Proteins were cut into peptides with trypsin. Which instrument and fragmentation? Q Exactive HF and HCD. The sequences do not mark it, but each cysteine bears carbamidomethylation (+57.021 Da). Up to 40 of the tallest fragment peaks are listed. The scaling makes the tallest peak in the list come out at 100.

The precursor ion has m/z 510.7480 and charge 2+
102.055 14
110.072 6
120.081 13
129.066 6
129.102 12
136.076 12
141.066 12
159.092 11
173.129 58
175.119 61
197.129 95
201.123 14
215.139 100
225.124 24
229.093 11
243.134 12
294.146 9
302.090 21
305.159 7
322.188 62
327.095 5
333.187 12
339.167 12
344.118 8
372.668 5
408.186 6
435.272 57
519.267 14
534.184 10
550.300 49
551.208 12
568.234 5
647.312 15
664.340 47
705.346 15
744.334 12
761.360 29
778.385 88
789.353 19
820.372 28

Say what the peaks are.
175.119 y1; 333.187 y3; 519.267 y4; 705.346 y5; 820.372 y6; 201.123 b2; 173.129 a2; 159.092 imm(W)

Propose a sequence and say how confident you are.
  SLDWWGTR, 0.99

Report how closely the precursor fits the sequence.
The error is -1.0 ppm, given a calculated m/z of 510.7485.

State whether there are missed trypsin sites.
There are none.

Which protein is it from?
Oligopeptide transporter 4 (OPT4, Q9FME8), residues 699 to 706 (not unique: other genes encoding it, 3).

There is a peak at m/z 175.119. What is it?
That peak, m/z 175.119, is y1: the last residue (R), charge 1+.